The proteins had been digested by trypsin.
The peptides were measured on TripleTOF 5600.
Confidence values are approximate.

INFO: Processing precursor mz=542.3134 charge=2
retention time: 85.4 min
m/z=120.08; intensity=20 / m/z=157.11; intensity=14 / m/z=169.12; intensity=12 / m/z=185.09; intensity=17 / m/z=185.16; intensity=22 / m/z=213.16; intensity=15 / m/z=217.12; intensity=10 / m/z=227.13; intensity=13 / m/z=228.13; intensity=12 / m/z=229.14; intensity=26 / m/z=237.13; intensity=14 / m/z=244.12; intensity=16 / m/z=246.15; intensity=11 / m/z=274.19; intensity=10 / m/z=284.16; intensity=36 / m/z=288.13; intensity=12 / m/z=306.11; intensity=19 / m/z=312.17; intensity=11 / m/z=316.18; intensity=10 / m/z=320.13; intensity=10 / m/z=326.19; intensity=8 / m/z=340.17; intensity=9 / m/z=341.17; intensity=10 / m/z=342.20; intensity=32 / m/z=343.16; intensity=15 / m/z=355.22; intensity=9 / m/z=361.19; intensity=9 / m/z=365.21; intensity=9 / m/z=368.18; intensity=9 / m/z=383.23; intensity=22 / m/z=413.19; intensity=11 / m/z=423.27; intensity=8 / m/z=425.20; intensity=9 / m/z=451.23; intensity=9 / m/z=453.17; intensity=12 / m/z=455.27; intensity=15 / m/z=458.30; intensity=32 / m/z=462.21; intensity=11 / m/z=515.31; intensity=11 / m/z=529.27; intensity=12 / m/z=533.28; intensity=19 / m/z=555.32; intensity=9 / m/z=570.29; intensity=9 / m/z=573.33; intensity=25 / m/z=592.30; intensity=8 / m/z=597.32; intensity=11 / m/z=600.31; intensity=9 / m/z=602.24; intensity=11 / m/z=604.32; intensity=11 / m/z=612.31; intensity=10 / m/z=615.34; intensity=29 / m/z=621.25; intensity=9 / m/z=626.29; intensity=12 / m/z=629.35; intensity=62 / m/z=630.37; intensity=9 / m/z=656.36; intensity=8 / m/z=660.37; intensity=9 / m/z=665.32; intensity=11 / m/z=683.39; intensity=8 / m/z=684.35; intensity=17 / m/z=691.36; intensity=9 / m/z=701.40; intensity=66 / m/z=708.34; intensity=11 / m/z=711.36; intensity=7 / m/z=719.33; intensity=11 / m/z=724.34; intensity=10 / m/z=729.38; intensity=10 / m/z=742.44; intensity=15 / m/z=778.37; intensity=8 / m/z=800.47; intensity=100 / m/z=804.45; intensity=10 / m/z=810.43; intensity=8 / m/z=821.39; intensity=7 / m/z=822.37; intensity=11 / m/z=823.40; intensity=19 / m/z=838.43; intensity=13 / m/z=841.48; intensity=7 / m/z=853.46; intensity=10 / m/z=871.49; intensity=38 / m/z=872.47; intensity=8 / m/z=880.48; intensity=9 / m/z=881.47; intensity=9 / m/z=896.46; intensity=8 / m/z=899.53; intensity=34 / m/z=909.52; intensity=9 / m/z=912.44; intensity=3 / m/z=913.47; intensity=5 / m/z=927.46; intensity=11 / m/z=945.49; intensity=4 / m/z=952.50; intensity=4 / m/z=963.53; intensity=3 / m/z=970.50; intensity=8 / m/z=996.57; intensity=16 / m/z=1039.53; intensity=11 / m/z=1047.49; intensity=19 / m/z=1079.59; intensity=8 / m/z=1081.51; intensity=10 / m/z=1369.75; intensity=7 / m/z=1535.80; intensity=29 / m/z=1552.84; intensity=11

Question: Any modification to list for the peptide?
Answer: The answer is no.

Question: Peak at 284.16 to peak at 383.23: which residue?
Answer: The difference is 99.07, which corresponds to valine (V), residue mass 99.07.

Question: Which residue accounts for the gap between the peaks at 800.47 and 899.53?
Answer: Measured gap 99.06 versus residue mass 99.07: a match to valine (V).

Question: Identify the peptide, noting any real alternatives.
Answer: SPVVQDVLAR (99%)

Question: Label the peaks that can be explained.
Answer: 800.47 (y7) | 701.40 (y6) | 284.16 (b3) | 899.53 (y8) | 458.30 (y4) | 342.20 (y6-18^2) | 573.33 (y5) | 383.23 (b4) | 996.57 (y9) | 343.16 (int. VQD) | 157.11 (y1-18) | 246.15 (y2) | 708.34 (b7-17) | 365.21 (b4-18) | 909.52 (b9) | 555.32 (y5-18) | 683.39 (y6-18)

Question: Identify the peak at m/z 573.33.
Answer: The peak at m/z 573.33 belongs to y5, i.e. the last 5 residues (DVLAR), charge 1+.

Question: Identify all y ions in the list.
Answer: y2, y4, y5, y6, y7, y8 and y9.

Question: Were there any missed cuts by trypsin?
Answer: No missed sites.

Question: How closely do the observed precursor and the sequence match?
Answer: With a calculated m/z of 542.3115, the error comes to +3.5 ppm.